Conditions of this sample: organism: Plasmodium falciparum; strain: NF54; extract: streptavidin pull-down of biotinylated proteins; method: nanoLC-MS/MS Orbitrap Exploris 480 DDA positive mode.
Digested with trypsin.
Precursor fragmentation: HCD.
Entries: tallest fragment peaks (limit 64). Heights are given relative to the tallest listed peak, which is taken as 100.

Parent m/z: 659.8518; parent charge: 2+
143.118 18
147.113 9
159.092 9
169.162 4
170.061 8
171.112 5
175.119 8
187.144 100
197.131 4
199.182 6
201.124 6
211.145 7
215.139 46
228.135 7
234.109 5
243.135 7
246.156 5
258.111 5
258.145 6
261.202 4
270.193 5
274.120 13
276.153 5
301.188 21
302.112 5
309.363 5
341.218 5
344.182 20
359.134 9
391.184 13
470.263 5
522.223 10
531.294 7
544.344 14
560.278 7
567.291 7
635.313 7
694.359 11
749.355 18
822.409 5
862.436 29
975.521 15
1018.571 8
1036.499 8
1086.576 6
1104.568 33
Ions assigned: 147.11 (y(1)+ +K), 276.15 (y(2)+ +E), 391.18 (y(3)+ +D), 522.22 (y(4)+ +M), 635.31 (y(5)+ +L), 749.36 (y(6)+ +N), 862.44 (y(7)+ +L), 975.52 (y(8)+ +I), 1104.57 (y(9)+ +E), 215.14 (b(2)+ +TL), 344.18 (b(3)+ +E), 258.15 (y(2)-H2O+), 197.13 (b(2)-H2O+), 187.14 (a(2)+), 228.14 (internal LN), 243.14 (internal LE), 341.22 (internal ILN), 470.26 (internal EILN)
Putative peptide: TLEILNLMDEK 99%
Formula: C57H99N13O20S | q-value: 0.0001 | Residues the ladder does not order: T1-L2